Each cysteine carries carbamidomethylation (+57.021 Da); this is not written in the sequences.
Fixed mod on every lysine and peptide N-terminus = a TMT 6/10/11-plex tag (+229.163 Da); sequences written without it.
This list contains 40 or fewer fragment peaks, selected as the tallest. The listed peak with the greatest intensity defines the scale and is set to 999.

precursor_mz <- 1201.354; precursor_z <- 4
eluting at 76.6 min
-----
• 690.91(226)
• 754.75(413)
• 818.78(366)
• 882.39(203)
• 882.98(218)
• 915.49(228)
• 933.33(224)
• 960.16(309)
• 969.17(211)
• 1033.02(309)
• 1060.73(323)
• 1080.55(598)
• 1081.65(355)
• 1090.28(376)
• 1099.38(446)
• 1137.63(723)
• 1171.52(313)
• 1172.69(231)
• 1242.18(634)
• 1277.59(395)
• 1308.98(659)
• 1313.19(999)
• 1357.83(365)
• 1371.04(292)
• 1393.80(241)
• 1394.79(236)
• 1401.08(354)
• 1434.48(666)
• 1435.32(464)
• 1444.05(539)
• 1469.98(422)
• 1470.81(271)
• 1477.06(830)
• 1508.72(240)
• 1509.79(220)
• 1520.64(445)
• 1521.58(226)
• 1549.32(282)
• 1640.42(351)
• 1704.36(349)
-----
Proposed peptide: LMEIAQQQHAQQQTAGADASANNAKDDDVVDAEFEEVK (prob. 0.90)
PTMs: only the fixed ones | Intensity explained: 45% | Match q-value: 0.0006 | Taxon: Escherichia coli | Order taken from the database: L1-M2, E3-Q6, H9-Q12, G16-D18, S20-D26, V29-D31, A32-K38
Peaks accounted for:
ion	m/z
y7	1080.55
y10	1393.80
y11	1508.72
y19++	1277.59
y23++	1434.48
y24++	1469.98
y25++	1520.64
y36+++	1444.05
b6	915.49
b8	1171.52
b12++	818.78
b13++	882.39
b14++	933.33
b18++	1090.28
b26+++	1060.73
b11++ or y11++	754.75
y7 M+1	1081.65
b8 M+1	1172.69
y10 M+1	1394.79
y11 M+1	1509.79

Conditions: This one is from Escherichia coli. Sample conditions: strain: DH5-alpha; material: cell lysate digest; medium: LB broth. The protease here was trypsin. How were the spectra acquired? On Orbitrap Fusion, using CID. The fragment scans are low resolution (about ±0.5 m/z).